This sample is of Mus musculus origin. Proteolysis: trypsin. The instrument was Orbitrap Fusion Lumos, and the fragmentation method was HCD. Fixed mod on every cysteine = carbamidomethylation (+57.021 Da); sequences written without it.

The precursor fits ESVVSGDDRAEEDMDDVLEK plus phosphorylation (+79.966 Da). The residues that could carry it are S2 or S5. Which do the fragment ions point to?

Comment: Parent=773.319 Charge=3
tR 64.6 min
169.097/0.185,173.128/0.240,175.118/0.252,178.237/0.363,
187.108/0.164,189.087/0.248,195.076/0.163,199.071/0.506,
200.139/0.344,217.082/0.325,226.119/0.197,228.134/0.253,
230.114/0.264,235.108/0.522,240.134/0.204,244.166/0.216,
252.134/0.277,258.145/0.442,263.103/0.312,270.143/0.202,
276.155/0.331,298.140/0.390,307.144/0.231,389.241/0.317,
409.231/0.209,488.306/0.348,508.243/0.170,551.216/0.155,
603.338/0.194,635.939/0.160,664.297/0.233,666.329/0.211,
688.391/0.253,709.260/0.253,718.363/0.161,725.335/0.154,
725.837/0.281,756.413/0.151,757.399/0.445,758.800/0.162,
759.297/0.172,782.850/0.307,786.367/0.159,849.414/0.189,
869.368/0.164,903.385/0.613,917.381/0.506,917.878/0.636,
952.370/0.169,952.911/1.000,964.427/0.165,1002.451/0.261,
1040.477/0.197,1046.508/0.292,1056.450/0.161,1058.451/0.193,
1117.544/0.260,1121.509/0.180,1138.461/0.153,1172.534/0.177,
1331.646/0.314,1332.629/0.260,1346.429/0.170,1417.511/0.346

The peptide is ESVVS[Phospho]GDDRAEEDMDDVLEK; the site is S5. Checked against b2+ at 217.082 and y16++ at 952.370: S5 fits, no fit for S2.

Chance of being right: 99%
Assigned peaks:
a2+	189.087
b2-H2O+	199.071
b2+	217.082
y2-H2O+	258.145
y2+	276.155
b3-H2O+	298.140
y3+	389.241
y4+	488.306
y5+	603.338
y6+	718.363
y12++	725.335
y13++	782.850
y7+	849.414
y16-H3PO4++	903.385
y16++	952.370
y17-H3PO4++	952.911
y8+	964.427
y18-H3PO4++	1002.451